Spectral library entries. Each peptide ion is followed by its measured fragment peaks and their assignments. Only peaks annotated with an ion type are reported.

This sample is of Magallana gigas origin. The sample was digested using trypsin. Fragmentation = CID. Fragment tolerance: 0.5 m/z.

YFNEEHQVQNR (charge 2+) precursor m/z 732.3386
283.2|6 a2
289.2|6 y2
391.3|4 y6^2
399.3|3 y3-H2O
417.3|26 y3
418.4|3 y3 iso1
425.2|3 b3
511.6|8 y8-H2O^2
516.4|40 y4
517.5|7 y4 iso1
520.5|3 y8^2
554.3|5 b4
577.5|58 y9^2
627.4|7 y5-NH3
644.4|41 y5
645.5|9 y5 iso1
651.1|19 y10^2
666.3|4 b5-NH3
683.3|6 b5
723.8|100 p-H2O^2
764.5|3 y6-NH3
781.5|68 y6
782.5|19 y6 iso1
820.4|23 b6
821.5|7 b6 iso1
892.6|3 y7-H2O
910.5|36 y7
911.5|11 y7 iso1
931.5|3 b7-NH3
948.4|27 b7
949.6|10 b7 iso1
1030.5|6 b8-NH3
1039.6|15 y8
1040.6|5 y8 iso1
1047.5|24 b8
1048.4|10 b8 iso1
1136.6|3 y9-NH3
1153.6|12 y9
1154.6|5 y9 iso1
1175.6|9 b9
1176.5|5 b9 iso1
1289.6|5 b10
ID confidence: 99%